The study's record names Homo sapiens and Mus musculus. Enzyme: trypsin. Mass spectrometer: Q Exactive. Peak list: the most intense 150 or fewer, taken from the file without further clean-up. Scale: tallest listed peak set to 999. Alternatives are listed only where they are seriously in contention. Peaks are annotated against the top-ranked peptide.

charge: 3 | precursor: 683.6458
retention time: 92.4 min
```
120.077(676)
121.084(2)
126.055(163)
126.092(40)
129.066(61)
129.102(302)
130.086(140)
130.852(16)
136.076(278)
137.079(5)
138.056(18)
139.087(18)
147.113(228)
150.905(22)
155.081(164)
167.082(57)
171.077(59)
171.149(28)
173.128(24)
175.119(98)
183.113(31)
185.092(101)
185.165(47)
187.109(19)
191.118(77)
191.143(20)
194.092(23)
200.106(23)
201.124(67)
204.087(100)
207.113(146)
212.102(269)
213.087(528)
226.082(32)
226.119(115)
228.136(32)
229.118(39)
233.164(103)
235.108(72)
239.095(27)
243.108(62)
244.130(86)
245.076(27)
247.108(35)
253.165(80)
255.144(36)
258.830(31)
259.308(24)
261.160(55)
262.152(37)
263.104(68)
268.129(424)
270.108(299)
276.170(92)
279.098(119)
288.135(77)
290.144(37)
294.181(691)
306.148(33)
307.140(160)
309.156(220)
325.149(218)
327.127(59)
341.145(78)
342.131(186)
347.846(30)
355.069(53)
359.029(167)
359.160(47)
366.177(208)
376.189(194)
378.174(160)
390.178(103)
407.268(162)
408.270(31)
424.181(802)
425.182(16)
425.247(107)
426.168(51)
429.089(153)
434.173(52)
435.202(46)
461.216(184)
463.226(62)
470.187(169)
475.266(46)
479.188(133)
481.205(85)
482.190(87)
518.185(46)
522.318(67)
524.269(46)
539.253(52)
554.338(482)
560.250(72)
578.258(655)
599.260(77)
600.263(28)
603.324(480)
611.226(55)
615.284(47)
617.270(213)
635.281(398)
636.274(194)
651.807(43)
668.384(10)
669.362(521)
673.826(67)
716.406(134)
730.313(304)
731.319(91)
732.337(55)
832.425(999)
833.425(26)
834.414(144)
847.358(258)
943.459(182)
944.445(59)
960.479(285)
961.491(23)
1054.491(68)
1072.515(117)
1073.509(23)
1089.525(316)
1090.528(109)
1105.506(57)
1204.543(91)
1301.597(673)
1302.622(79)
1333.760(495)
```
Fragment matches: y1 +K = 147.11 | y2 +F = 294.18 | y3 +L = 407.27 | y4 +F = 554.34 | y5 +D = 669.36 | y6 +Y = 832.43 | y7 +Q = 960.48 | y8 +E = 1089.53 | y9 +D = 1204.54 | y10 +P = 1301.60 | b2 +[+42.0106]-AG = 171.08 | b3 +P = 268.13 | b4 +G = 325.15 | y1-H2O = 129.10 | y1-NH3 = 130.09 | y2-H2O = 276.17 | y7-NH3 = 943.46 | y8-NH3 = 1072.52 | b4-H2O = 307.14 | b6-H2O = 461.22 | b8-H2O = 615.28 | b9-H2O = 730.31 | internal GPG = 212.10 | internal PGD = 270.11 | internal GPGP = 309.16 | internal GPGD = 327.13 | internal PDE = 342.13 | internal DFL = 376.19 | internal PGPGD = 424.18 | internal YDF = 426.17 | internal PDEQ = 470.19 | internal PGDPD = 482.19 | internal YDFL = 539.25 | immonium Y = 136.08 | immonium Y M+1 = 137.08 | y3 M+1 = 408.27 | internal PGPGD M+1 = 425.18 | b9-H2O M+1 = 731.32 | y6 M+1 = 833.43 | y7 M+1 = 961.49 | y8-NH3 M+1 = 1073.51 | y8 M+1 = 1090.53
Leading candidate: [+42.0106]-AGPGPGPGDPDEQYDFLFK
Conf.: 0.99
Modifications: acetylation on the N-terminus
Molecular formula: C94H129N21O31
Calculated mass: 2047.9163 Da
Error: -0.4 ppm
Explained intensity: 51%
Bonds covered: 13 of 18
Source protein: Ras-related protein Rab-43 (RAB43, Q86YS6)